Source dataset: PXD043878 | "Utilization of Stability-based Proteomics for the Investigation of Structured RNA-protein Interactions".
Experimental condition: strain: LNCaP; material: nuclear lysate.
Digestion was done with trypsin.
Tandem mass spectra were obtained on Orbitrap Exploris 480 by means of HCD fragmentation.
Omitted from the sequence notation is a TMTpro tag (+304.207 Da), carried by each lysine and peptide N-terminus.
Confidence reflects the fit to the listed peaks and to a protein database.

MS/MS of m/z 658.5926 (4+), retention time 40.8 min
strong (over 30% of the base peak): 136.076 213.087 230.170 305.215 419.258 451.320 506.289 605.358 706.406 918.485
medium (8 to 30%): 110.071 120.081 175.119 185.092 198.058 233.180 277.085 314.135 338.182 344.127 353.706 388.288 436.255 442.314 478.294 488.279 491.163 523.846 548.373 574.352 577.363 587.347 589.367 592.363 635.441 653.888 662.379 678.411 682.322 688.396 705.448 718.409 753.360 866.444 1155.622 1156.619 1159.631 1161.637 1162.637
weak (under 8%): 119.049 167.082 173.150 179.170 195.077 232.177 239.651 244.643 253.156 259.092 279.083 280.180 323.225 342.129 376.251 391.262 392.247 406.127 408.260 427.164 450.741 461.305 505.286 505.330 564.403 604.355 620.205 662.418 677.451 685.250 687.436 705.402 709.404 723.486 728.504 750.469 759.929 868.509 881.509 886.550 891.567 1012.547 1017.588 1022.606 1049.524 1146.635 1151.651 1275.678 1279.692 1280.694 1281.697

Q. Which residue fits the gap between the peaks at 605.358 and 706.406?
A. The step is 101.048; threonine (T) has residue mass 101.048 and matches it.

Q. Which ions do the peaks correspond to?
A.
136.08 → immonium Y
185.09 → internal PD-CO
213.09 → internal PD
259.09 → internal EE
277.09 → internal M[Oxidation]E
279.08 → internal MM[Oxidation]
305.22 → tag ion
314.14 → internal TPD
344.13 → internal PDM
391.26 → a1
406.13 → internal M[Oxidation]EE
419.26 → b1
442.31 → y2^2+
451.32 → y1
478.29 → a2
488.28 → b2-H2O
491.16 → internal PDMM[Oxidation]
506.29 → b2
523.85 → y3^2+
577.36 → a3
587.35 → b3-H2O
589.37 → y4^2+
605.36 → b3
620.21 → internal PDMM[Oxidation]E
653.89 → y5^2+
678.41 → a4
688.40 → b4-H2O
706.41 → b4
709.40 → y6-H2O^2+
718.41 → y6^2+
918.49 → b6
1049.52 → b7

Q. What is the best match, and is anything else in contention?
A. NSVTPDMM[Oxidation]EEMYKK
Confidence in the match: 90%
Not ruled out: NSVTPDM[Oxidation]MEEMYKK (prob. 5%)
The peaks do not settle the modification site.

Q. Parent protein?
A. Large ribosomal subunit protein uL18 (RPL5, P46777), residues 229 to 242.